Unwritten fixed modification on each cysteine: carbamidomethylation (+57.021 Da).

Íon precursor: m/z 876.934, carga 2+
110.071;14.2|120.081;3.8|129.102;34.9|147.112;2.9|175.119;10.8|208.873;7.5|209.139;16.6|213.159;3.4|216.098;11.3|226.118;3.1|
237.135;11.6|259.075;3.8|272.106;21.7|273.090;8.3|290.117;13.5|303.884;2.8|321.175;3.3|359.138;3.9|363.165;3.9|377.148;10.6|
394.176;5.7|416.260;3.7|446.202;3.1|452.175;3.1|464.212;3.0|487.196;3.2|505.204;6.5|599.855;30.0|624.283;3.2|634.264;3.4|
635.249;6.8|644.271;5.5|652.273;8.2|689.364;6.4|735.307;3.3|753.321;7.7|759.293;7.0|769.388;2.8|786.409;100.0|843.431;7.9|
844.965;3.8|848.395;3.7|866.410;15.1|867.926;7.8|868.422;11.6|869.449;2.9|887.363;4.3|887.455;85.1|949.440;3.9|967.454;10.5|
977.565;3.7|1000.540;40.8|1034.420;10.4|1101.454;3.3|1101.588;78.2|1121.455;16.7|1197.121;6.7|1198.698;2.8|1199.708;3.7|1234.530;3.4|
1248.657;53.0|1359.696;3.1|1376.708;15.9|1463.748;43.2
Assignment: unassigned
Measured neutral mass: 1751.853 Da

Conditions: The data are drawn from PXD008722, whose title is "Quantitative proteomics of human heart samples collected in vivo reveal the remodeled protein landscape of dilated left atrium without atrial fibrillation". The sample comes from Homo sapiens. Experimental condition: material: right atrium biopsy; clinical group: mitral valve regurgitation; fraction: 6. The sample was digested using trypsin. Tandem mass spectra were obtained on Q Exactive by means of HCD fragmentation.